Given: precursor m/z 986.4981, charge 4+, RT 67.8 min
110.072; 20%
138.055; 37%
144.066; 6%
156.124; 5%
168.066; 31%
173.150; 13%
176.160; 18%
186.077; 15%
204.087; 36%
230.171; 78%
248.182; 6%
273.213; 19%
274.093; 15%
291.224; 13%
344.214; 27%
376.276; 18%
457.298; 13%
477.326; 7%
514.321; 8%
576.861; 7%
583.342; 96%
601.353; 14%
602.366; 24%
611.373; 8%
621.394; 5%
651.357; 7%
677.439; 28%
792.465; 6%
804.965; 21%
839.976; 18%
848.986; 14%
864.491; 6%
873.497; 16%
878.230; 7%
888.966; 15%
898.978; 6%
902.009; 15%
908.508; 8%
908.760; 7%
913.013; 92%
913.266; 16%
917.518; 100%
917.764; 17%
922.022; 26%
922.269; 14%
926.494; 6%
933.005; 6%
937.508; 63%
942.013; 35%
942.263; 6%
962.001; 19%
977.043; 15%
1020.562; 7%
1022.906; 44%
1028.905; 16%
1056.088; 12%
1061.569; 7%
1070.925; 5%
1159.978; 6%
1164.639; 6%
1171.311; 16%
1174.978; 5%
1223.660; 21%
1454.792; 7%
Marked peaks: 376.276 = y1 +K[TMT6plex], 677.439 = y4 +STL, 792.465 = y5 +D, 804.965 = y10^2, 873.497 = y11^2 +H, 344.214 = b1 +[TMT6plex]-N, 457.298 = b2 +L, 514.321 = b3 +G, 601.353 = b4 +S, 576.861 = b7^2 +PPK[TMT6plex], 864.491 = y11-18^2, 977.043 = y13-18^2, 1020.562 = y14-98^2, 1056.088 = y15-98^2, 583.342 = b4-18, 611.373 = b8-98^2, 651.357 = b8-18^2, 962.001 = prec-98^4, 110.072 = Imm-H, 230.171 = cleaved tag
Peptide matches:
- [TMT6plex]-NLGSPPK[TMT6plex]S[Phospho]PT[Phospho]HAS[Phospho]PQHTQTEK[TMT6plex]DSTLK[TMT6plex] (low, 45%)
- [TMT6plex]-NLGS[Phospho]PPK[TMT6plex]S[Phospho]PTHAS[Phospho]PQHTQTEK[TMT6plex]DSTLK[TMT6plex] (very low, 25%)
- [TMT6plex]-NLGSPPK[TMT6plex]S[Phospho]PT[Phospho]HASPQHT[Phospho]QTEK[TMT6plex]DSTLK[TMT6plex] (very low, 5%)
These differ only in where the modification sits.
Measured neutral mass: 3941.963 Da

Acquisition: Sampled organism(s): Mus musculus. Sample conditions: method: TMT labelled, phosphopeptide enrichment, LC-MS/MS. The sample was digested using trypsin. Frag. method: HCD.